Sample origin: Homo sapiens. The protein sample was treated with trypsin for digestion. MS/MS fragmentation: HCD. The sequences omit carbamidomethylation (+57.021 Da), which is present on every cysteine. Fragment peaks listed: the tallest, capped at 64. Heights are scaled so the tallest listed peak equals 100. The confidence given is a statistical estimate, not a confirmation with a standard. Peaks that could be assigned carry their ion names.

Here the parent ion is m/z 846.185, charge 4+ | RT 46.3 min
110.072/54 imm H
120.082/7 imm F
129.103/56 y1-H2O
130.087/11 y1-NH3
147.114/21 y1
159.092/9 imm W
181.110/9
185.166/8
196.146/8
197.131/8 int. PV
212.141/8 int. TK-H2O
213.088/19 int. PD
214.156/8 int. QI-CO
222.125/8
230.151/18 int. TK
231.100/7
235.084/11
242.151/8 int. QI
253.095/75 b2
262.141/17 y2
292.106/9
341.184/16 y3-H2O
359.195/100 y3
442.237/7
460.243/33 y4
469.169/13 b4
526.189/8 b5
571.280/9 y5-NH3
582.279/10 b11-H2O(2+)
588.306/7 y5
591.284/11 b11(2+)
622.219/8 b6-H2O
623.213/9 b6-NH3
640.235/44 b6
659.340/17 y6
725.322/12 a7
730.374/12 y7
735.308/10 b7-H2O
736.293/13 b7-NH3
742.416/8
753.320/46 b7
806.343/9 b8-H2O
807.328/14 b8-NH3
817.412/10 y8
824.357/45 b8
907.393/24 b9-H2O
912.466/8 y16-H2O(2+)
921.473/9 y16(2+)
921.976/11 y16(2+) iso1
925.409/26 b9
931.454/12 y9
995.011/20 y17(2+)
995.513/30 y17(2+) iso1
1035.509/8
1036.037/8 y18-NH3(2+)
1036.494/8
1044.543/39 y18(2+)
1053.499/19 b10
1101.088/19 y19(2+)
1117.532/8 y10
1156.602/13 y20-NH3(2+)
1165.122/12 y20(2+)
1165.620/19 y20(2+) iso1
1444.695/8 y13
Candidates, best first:
#1 HDSEGNLATKQIVFLQRPVMWNSAAQTPDK (prob. 0.99)
Modifications: none | Elemental formula: C148H233N43O46S | Calculated mass: 3380.6936 Da | Share of listed intensity explained: 92% | Protein: Raftlin-2 (RFTN2, Q52LD8)